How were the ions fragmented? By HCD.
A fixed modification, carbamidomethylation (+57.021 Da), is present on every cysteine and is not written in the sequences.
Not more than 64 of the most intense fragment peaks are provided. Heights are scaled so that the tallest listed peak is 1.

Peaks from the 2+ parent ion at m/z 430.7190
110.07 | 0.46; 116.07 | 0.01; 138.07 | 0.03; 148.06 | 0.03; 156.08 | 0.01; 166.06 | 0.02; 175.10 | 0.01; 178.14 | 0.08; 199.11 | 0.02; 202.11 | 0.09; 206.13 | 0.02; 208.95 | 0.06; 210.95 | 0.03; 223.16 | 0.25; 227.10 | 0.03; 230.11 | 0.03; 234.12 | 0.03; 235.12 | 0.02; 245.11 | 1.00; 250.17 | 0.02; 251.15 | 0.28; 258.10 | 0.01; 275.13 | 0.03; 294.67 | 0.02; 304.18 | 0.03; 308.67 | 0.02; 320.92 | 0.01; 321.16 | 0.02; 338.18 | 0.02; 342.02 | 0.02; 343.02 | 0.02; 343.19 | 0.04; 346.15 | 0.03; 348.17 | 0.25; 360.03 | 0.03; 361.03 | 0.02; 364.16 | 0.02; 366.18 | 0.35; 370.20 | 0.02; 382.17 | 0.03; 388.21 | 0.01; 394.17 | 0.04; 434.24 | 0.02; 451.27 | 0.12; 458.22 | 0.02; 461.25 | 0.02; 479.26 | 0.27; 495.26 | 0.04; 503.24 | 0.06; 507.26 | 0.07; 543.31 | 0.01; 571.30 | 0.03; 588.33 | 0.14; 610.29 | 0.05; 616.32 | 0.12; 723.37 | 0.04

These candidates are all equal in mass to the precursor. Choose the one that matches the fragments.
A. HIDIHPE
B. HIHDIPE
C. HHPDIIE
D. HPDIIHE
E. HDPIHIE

Option A: HIDIHPE.

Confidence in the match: 0.99
Labelled peaks: 110.07 is Imm-H; 148.06 is y1; 223.16 is a2; 227.10 is y2-H2O; 235.12 is int. HP; 245.11 is y2; 251.15 is b2; 308.67 is b5 2+; 338.18 is a3; 348.17 is b3-H2O; 364.16 is y3-H2O; 366.18 is b3; 382.17 is y3; 451.27 is a4; 461.25 is b4-H2O; 479.26 is b4; 495.26 is y4; 588.33 is a5; 610.29 is y5; 616.32 is b5; 723.37 is y6